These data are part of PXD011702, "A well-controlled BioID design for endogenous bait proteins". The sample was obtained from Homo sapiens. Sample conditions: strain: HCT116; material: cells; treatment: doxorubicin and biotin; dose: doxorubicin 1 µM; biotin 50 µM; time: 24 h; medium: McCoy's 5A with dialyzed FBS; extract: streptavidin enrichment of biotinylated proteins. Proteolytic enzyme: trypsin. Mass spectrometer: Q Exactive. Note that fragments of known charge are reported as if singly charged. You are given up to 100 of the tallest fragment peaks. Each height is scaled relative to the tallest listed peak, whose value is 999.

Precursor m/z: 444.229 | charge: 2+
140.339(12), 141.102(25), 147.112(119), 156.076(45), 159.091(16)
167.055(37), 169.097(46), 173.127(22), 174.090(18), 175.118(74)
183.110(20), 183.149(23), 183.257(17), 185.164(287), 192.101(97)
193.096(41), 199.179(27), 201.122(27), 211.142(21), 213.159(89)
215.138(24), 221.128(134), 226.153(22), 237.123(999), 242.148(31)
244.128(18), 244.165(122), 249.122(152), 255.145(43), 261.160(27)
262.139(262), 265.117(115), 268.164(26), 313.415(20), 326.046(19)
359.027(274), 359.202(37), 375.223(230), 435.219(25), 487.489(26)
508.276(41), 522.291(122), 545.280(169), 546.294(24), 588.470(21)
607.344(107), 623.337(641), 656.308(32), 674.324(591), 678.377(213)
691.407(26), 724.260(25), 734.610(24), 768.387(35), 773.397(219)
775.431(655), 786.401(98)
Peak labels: 147.112 -> y1; 237.123 -> a2; 244.128 -> y2-H2O; 262.139 -> y2; 265.117 -> b2; 375.223 -> y3; 435.219 -> parent-H2O^2+; 522.291 -> y4; 623.337 -> y5; 768.387 -> y6-H2O; 786.401 -> y6
Candidate: TYTFIDK
Reliability: very high, 99%
Modified residues: none
Formula: C42H62N8O13
Monoisotopic mass: 886.4436 Da
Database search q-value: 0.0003
Source protein: Melanoma-associated antigen B2 (MAGEB2, O15479)
Neutral mass: 886.443 Da
Order taken from the database: none